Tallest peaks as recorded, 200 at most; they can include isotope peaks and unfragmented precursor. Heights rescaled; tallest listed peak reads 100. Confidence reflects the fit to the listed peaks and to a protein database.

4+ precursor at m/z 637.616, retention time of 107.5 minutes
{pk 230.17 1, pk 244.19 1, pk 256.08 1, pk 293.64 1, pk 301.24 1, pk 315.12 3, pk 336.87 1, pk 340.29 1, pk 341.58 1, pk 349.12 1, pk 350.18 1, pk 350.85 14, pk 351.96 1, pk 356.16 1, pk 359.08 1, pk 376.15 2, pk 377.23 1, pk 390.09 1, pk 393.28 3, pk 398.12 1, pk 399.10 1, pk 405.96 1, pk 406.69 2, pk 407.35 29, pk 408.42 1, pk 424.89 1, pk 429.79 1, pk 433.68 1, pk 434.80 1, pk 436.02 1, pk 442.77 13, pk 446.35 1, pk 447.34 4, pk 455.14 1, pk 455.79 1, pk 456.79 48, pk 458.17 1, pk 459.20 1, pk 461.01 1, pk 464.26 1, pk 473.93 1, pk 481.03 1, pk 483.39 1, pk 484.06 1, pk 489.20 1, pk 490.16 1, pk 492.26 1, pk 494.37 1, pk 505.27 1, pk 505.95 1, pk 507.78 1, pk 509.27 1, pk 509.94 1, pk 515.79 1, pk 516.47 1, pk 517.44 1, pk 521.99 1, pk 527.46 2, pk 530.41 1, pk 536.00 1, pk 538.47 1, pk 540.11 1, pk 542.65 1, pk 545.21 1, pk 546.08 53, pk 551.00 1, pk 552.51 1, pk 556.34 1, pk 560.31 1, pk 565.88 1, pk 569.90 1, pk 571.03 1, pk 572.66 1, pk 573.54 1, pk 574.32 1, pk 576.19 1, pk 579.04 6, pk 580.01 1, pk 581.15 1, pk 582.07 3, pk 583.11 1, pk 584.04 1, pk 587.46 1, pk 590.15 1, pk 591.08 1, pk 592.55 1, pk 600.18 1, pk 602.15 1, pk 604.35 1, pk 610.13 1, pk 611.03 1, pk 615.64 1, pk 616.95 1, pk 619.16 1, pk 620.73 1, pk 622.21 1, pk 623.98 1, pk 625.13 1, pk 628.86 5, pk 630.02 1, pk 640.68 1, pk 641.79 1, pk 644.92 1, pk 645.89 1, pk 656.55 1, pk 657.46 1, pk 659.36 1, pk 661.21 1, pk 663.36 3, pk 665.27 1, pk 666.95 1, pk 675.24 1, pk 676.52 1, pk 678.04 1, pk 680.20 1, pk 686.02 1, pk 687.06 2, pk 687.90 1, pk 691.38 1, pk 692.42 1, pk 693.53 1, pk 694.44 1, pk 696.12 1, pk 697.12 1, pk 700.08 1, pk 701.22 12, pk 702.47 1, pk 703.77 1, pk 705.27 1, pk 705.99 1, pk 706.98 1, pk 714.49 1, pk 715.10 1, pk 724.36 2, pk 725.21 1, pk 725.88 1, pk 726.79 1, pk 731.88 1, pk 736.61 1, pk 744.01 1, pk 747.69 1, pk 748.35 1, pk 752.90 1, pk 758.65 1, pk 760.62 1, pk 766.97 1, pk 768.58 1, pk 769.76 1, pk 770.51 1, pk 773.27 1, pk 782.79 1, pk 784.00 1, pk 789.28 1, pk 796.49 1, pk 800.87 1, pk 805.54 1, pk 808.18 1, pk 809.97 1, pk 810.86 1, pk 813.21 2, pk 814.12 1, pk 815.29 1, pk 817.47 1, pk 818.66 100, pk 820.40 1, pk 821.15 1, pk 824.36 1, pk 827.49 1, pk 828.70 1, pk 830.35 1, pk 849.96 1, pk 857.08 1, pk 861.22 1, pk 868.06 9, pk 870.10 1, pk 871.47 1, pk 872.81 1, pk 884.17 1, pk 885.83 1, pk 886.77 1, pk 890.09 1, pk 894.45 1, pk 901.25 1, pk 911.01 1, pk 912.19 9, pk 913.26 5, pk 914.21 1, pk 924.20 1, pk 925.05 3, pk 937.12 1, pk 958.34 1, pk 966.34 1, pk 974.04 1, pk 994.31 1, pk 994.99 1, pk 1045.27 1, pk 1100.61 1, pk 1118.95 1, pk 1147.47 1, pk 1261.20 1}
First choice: (+229.16)-FDHALVPEENISGVIHALK(+229.16) - 0.99
Calculated mass: 2546.4263 Da; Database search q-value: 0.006; Protein: Cytosolic arginine sensor for mTORC1 subunit 2 (Castor2, Q8CAB8); Protein positions: 304-322; Precursor neutral mass: 2546.435 Da
Fragment matches:
m/z 315.12: b3++
m/z 350.85: b4++
m/z 407.35: b5++
m/z 456.79: b6++
m/z 546.08: y13+++
m/z 579.04: y14+++
m/z 628.86: b3+
m/z 630.02: b3+ isotope
m/z 663.36: b16+++
m/z 687.06: b17+++
m/z 818.66: y13++
m/z 868.06: y14++
m/z 912.19: b6+
m/z 913.26: b6+ isotope

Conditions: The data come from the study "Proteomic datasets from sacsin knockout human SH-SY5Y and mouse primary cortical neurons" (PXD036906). In terms of species, the sample is from Mus musculus. Cleaved with trypsin. Ions fragmented via CID. Low-resolution MS/MS; allow 0.5 m/z on fragment masses.